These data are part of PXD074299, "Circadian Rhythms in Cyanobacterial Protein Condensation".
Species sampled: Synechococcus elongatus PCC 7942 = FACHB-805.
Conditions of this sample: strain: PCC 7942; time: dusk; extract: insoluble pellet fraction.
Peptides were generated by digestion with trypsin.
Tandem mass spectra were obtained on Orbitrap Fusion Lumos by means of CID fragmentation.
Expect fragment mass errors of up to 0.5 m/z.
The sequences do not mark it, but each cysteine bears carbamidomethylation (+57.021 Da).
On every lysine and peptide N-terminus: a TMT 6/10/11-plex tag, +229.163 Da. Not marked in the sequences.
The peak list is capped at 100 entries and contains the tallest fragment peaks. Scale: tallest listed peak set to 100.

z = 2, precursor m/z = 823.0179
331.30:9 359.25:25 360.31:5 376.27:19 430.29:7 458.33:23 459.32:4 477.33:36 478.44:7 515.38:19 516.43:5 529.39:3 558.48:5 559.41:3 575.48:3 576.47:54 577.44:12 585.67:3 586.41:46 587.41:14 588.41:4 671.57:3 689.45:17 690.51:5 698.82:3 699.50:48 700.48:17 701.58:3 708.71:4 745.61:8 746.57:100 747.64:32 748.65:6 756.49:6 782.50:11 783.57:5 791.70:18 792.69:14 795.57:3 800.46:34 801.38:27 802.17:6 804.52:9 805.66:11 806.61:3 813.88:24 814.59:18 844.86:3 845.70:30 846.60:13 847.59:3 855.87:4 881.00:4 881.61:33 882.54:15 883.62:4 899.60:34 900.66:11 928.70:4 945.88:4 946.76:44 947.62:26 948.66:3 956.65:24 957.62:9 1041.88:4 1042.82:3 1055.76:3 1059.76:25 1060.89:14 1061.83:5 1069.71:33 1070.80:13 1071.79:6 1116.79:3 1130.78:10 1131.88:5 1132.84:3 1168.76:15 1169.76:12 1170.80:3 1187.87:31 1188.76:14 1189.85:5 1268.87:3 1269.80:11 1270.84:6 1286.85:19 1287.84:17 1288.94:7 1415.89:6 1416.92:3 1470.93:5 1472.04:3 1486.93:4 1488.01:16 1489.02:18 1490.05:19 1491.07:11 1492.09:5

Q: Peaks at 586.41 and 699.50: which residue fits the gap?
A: Taking the difference yields 113.09, in agreement with leucine or isoleucine (L/I), residue mass 113.08.

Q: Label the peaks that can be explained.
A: y1 376.27, y2 477.33, y3 576.47, y4 689.45, y5 746.57, y6 845.70, y7 946.76, y8 1059.76, y9 1130.78, y10 1187.87, y11 1286.85, b1 359.25, b2 458.33, b3 515.38, b4 586.41, b5 699.50, b6 800.46, b7 899.60, b8 956.65, b9 1069.71, b10 1168.76, b11 1269.80, y11-H2O 1268.87, b6-H2O 782.50, b7-H2O 881.61, a1 331.30, a2 430.29, b1 isotope 360.31, y2 isotope 478.44, b3 isotope 516.43, y3 isotope 577.44, b4 isotope 587.41, y4 isotope 690.51, b5 isotope 700.48, y5 isotope 747.64, b6-H2O isotope 783.57, y6 isotope 846.60, b7-H2O isotope 882.54, b7 isotope 900.66, y7 isotope 947.62, b8 isotope 957.62, y8 isotope 1060.89, b9 isotope 1070.80, y9 isotope 1131.88, y10 isotope 1188.76, b11 isotope 1270.84, y11 isotope 1287.84

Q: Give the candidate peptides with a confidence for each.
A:
* EVGALTVGIVTK (99%)